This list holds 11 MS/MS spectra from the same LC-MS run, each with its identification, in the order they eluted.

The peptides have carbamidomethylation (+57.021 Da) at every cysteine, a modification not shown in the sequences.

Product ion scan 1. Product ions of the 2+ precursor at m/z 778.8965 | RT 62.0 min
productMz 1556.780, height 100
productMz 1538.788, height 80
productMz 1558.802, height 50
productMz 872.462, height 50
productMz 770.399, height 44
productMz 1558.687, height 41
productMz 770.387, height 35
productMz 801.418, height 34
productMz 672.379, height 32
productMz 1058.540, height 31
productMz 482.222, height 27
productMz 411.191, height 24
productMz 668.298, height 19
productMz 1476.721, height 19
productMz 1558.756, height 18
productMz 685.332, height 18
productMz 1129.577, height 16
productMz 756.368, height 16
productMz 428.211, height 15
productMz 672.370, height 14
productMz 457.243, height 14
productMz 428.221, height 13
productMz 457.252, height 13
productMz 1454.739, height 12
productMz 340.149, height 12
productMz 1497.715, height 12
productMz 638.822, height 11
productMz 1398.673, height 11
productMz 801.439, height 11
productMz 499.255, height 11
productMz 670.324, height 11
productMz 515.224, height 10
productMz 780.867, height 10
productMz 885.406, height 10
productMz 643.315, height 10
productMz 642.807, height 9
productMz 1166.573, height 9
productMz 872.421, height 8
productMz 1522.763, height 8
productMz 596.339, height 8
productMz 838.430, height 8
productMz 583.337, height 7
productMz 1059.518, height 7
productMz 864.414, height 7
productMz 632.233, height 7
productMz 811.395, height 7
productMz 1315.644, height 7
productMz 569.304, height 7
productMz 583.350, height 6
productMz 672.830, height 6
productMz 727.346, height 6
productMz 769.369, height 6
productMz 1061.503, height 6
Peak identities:
mz,ion
672.379,y7
801.418,y8
872.462,y9
1058.540,y10
1129.577,y11
1315.644,y13
428.211,b4
499.255,b5
685.332,b6
756.368,b7
885.406,b8
428.221,y9-17^2+
340.149,b3-17
411.191,b4-17
482.222,b5-17
668.298,b6-17
770.387,p-17^2+
1556.780,p
Proposed sequence: QLDAAWAEGQAGALR
Match confidence: 90%

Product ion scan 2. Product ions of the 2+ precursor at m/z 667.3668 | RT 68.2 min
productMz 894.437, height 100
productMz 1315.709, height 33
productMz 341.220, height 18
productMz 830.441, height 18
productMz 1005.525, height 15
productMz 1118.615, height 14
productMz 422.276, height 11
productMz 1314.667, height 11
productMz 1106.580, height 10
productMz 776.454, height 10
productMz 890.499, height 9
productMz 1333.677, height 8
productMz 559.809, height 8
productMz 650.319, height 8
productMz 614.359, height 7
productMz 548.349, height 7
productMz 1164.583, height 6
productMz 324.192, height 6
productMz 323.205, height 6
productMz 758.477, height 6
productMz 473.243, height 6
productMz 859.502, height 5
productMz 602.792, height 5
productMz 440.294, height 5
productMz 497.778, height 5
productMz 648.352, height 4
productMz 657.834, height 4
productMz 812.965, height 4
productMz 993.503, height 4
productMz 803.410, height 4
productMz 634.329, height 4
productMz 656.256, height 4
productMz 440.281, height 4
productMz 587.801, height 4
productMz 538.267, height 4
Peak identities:
mz,ion
650.319,y5
894.437,y7
993.503,y8
1106.580,y9
341.220,b3
440.281,b4
830.441,y7-64
323.205,b3-18
324.192,b3-17
422.276,b4-18
Proposed sequence: QVLVPFVEQM[Oxidation]K
Match confidence: 90%

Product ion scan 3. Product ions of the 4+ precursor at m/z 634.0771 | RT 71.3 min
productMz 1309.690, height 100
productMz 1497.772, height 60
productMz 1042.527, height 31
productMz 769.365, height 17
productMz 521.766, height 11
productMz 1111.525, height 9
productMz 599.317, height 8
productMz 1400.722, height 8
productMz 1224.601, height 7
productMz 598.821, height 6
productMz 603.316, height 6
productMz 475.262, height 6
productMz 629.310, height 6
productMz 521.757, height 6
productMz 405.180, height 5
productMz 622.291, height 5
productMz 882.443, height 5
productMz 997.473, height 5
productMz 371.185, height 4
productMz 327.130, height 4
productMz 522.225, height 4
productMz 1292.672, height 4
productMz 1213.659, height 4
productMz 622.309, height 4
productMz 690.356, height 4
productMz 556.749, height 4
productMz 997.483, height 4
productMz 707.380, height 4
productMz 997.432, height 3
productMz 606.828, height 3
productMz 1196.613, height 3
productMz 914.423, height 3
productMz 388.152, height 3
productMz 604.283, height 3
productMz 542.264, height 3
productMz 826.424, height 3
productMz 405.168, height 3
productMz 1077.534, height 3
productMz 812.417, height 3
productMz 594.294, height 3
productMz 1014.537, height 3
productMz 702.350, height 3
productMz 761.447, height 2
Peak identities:
mz,ion
475.262,y4
603.316,y5
1042.527,y9
521.766,y9^2+
606.828,y11^2+
1309.690,y12
826.424,y15^2+
622.291,b6
769.365,b7
882.443,b8
997.473,b9
1111.525,b10
1224.601,b11
1292.672,y12-17
604.283,b6-18
1196.613,a11
327.130,int PDN
Proposed sequence: AGQHEVFIDNLPGLPDNLQGDRK
Match confidence: 90%

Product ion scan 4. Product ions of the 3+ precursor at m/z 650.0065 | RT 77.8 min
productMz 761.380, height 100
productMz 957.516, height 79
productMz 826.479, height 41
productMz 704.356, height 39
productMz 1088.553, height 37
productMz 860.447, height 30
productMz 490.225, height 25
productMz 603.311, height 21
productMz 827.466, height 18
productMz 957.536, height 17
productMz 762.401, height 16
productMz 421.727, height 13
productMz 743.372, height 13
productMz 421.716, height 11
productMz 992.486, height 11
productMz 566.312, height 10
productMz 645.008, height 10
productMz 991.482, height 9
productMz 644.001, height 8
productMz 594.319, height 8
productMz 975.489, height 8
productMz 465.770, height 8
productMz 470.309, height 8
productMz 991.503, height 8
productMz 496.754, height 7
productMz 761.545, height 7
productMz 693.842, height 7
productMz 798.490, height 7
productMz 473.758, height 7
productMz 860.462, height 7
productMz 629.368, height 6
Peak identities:
mz,ion
490.225,y4
603.311,y5
704.356,y6
761.380,y7
860.447,y8
991.482,y9
470.309,b4
826.479,b8
957.516,b9
1088.553,b10
594.319,b11^2+
743.372,y7-18
421.727,y8-18^2+
644.001,p-18^3+
992.486,y9 M+1
Proposed sequence: TIVRGELGMMVGTLEEGR
Match confidence: 90%

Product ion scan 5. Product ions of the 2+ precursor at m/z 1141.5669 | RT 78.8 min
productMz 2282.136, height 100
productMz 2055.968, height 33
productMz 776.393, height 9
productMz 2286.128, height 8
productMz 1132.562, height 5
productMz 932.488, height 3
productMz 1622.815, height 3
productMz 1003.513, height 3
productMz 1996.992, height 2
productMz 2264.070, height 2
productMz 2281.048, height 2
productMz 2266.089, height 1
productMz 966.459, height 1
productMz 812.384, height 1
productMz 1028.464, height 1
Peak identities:
mz,ion
776.393,y6
932.488,y8
1003.513,y9
1132.562,y10
2055.968,y20
1028.464,y20^2+
812.384,b8
966.459,b10
2282.136,p
Proposed sequence: LIPSDDNGPGAIEAGVPEFIDR
Match confidence: 90%

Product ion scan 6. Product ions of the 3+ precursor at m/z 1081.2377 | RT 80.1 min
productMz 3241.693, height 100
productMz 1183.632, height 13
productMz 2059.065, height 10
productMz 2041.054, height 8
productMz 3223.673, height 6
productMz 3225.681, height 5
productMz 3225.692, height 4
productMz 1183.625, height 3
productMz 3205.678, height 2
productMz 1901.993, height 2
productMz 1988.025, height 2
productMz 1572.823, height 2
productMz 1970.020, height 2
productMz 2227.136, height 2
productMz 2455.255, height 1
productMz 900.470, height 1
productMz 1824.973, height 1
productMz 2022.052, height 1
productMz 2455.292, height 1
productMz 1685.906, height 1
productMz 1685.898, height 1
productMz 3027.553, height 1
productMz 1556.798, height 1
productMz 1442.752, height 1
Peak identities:
mz,ion
1183.632,y11
1442.752,y14
1556.798,y15
2455.255,y23
3027.553,y29
1572.823,b15
1685.898,b16
900.470,b17^2+
1988.025,b19
2059.065,b20
2227.136,b22
1970.020,b19-18
2041.054,b20-18
3241.693,p
Proposed sequence: LTTVSDAVQVTVDKDINTSAPADVAQNVLEK
Match confidence: 90%

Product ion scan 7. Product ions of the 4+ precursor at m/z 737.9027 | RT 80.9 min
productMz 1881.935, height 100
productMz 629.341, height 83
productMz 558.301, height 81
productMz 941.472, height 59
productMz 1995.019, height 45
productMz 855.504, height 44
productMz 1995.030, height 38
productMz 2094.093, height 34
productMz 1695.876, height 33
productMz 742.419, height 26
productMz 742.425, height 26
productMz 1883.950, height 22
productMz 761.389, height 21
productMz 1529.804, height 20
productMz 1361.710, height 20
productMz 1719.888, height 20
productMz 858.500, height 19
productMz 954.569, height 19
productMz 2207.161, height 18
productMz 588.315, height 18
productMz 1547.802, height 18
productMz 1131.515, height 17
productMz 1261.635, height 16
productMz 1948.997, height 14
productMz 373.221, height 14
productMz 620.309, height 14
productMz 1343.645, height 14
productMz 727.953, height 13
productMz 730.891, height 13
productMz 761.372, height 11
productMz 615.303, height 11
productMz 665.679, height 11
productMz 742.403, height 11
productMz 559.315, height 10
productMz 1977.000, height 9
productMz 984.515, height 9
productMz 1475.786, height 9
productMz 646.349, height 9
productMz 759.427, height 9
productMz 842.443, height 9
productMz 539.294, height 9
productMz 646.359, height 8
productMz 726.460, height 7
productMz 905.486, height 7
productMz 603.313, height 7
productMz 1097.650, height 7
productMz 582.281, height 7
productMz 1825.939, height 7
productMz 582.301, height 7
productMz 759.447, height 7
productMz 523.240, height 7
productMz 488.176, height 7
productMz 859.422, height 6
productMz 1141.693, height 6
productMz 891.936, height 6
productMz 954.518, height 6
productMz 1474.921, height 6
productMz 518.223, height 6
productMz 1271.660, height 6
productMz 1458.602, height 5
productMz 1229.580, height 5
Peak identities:
mz,ion
373.221,y3
558.301,y5
629.341,y6
742.419,y7
855.504,y8
954.569,y9
582.281,b11^2+
1361.710,b13
730.891,b14^2+
1547.802,b15
1881.935,b18
941.472,b18^2+
1995.019,b19
665.679,b19^3+
2094.093,b20
2207.161,b21
1529.804,b15-18
1977.000,b19-18
Proposed sequence: ADPALDKDSHIVVVSYNGIVLIAGQTPR
Match confidence: 90%

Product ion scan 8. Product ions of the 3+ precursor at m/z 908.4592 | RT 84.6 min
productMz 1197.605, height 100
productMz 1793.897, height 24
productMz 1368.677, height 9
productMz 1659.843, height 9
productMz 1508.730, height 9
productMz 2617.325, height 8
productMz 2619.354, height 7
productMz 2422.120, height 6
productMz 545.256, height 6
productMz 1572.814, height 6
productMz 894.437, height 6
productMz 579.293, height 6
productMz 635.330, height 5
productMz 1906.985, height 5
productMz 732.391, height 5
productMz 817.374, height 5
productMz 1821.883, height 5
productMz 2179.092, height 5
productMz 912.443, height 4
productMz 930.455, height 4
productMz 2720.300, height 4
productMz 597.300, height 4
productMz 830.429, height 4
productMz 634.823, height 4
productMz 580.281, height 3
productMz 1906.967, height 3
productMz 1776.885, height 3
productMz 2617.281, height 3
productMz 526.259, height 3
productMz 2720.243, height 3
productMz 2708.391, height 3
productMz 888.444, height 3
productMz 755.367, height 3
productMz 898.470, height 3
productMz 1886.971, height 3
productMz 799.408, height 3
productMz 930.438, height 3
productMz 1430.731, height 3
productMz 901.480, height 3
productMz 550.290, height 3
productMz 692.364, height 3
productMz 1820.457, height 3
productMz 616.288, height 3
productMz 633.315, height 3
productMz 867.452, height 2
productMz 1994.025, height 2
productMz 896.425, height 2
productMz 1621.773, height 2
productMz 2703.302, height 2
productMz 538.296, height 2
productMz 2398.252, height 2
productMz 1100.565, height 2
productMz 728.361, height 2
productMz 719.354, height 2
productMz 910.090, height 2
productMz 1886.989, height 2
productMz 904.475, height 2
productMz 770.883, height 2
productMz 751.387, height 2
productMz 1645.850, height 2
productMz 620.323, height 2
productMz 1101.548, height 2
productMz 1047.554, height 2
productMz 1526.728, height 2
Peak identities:
mz,ion
538.296,y4
799.408,y7
1100.565,y10
1197.605,y11
634.823,y12^2+
770.883,y15^2+
1793.897,y18
1906.985,y19
1994.025,y20
2179.092,y22
545.256,b5
616.288,b6
817.374,b8
930.455,b9
1368.677,b14
1526.728,b16
1776.885,y18-17
888.444,y18-18^2+
912.443,b9-18
1508.730,b16-18
526.259,int PGVNAS
635.330,y12^2+ M+1
Proposed sequence: STQDIANSLPGVNASAPPGFGGFVTYR
Match confidence: 90%

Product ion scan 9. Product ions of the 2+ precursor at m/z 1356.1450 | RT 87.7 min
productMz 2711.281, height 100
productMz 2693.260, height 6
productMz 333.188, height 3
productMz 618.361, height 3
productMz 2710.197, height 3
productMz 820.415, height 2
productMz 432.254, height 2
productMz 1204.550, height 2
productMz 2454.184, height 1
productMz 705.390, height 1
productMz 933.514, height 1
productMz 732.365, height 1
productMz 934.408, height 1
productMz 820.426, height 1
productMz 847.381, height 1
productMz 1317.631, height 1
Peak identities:
mz,ion
333.188,y3
432.254,y4
618.361,y6
705.390,y7
820.415,y8
933.514,y9
2454.184,y23
732.365,b7
847.381,b8
934.408,b9
1204.550,b12
1317.631,b13
2711.281,p
Proposed sequence: ADAVFDLDSGNVISDQMLDSSVVSAR
Match confidence: 90%

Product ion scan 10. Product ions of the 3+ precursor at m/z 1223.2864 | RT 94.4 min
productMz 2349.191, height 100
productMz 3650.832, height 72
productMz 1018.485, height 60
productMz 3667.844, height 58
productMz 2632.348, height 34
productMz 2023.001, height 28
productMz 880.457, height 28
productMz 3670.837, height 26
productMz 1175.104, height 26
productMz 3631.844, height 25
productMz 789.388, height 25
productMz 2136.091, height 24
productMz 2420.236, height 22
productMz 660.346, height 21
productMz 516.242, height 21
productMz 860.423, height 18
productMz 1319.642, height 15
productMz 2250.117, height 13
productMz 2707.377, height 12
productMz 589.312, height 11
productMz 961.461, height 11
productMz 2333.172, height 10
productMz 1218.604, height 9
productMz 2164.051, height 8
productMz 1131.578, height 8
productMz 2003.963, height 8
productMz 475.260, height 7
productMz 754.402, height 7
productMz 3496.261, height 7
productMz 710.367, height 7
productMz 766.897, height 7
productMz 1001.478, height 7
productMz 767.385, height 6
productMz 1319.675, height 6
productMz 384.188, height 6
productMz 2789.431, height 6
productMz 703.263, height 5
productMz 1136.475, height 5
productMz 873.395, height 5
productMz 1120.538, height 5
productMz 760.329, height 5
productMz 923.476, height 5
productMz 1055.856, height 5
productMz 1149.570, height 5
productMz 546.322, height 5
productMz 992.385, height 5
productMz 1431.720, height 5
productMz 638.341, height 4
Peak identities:
mz,ion
475.260,y4
589.312,y5
660.346,y6
789.388,y7
860.423,y8
961.461,y9
1018.485,y10
1131.578,y11
1319.642,y13
766.897,y15^2+
2333.172,y23
516.242,b5
767.385,b8
880.457,b9
2023.001,b21
2136.091,b22
2250.117,b23
2349.191,b24
2707.377,b28
1001.478,y10-17
2632.348,b27-18
3667.844,p
Proposed sequence: DPVFGPGPLPGTISGLASCQALNVSTLGTAEANNVSR
Match confidence: 90%

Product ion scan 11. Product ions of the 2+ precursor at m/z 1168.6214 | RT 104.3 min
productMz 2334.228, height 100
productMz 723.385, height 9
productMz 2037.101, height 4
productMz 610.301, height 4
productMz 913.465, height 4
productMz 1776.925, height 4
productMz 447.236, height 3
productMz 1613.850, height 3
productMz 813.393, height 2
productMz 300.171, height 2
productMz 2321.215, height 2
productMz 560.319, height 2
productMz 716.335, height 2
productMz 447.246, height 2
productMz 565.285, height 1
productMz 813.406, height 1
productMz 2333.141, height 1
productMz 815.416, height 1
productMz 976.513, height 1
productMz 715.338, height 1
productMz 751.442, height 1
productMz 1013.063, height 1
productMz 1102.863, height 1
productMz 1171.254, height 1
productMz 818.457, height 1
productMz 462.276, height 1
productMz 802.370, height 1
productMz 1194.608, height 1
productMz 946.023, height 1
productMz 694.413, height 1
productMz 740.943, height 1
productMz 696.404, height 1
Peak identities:
mz,ion
462.276,y4
818.457,y7
1613.850,y15
1776.925,y16
2037.101,y18
300.171,b2
447.236,b3
560.319,b4
723.385,b5
Proposed sequence: WLFIYPEQGIATVNEIAFPK
Match confidence: 90%

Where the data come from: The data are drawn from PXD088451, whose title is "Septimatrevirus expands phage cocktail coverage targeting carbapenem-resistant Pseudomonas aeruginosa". The protein sample was treated with trypsin for digestion. The mass spectrometer used for acquisition was timsTOF HT.